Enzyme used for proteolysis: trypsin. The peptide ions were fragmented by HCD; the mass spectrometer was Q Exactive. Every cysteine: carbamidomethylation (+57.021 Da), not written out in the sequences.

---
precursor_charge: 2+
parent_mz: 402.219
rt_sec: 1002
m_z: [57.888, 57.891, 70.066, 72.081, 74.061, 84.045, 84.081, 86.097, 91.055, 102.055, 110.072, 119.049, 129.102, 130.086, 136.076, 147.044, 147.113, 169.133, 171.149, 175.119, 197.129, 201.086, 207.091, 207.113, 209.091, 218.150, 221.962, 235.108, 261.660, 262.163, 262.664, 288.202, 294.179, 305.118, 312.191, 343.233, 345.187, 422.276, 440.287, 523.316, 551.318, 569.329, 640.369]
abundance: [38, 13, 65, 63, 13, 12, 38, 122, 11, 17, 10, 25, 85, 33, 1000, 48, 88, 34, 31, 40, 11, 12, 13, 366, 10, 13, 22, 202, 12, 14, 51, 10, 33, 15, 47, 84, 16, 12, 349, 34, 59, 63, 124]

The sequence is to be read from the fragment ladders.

The neutral mass is 802.423 Da for the 2+ precursor at m/z 402.219.

Take water plus a proton (19.018) as the start and read the y series from the C-terminus:
y1 147.113: +128.095 = K
y3 343.233: +196.120 = a gap (could be P + V, in either order)
y4 440.287: +97.054 = P
y5 569.329: +129.042 = E
y6 640.369: +71.040 = A
Subtract the last y ion from the whole peptide (MH+): 163.06 = Y

From these steps alone: YAEP[196.120 Da]K.

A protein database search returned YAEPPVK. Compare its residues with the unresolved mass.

196.120 = PV (calculated 196.121)
Calculated mass 802.423 Da; observed 802.423 Da.

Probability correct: 0.99
Annotation: 70.07 -> imm. P, 72.08 -> imm. V, 84.05 -> imm. E-H2O, 84.08 -> imm. K-NH3, 102.06 -> imm. E, 129.10 -> y1-H2O, 130.09 -> y1-NH3, 136.08 -> imm. Y, 147.11 -> y1, 169.13 -> int(PV-CO), 197.13 -> int(PV), 201.09 -> int(AE), 207.11 -> a2, 235.11 -> b2, 294.18 -> int(PPV), 343.23 -> y3, 422.28 -> y4-H2O, 440.29 -> y4, 551.32 -> y5-H2O, 569.33 -> y5, 640.37 -> y6